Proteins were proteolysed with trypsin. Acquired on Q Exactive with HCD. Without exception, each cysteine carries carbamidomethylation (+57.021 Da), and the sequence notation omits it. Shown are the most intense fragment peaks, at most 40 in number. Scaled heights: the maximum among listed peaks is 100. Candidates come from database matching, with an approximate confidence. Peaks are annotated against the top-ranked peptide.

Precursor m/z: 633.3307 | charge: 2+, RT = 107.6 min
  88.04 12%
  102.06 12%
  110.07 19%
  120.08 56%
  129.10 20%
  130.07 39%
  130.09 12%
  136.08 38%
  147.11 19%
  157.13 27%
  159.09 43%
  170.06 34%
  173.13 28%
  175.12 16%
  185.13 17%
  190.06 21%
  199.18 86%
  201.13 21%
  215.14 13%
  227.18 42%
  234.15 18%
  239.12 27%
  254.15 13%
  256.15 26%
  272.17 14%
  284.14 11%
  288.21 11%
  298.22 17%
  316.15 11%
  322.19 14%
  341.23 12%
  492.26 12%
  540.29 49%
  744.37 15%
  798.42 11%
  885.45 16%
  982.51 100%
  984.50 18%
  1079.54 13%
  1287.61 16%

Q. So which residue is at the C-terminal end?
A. R, arginine.

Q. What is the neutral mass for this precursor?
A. It comes to 1264.647 Da, via (m/z − 1.00728) × 2.

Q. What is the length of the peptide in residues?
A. Number of residues: 10.

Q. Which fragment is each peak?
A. 982.51: y8, 120.08: imm(F), 540.29: y9++, 159.09: imm(W), 256.15: a2, 175.12: y1, 885.45: y7, 322.19: y2, 102.06: imm(E), 284.14: b2, 798.42: y6

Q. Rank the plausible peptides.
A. WPPSFLSEFR
Confidence in the match: very strong

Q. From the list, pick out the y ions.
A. y1, y2, y6, y7, y8 and y9.

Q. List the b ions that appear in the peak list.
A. b2.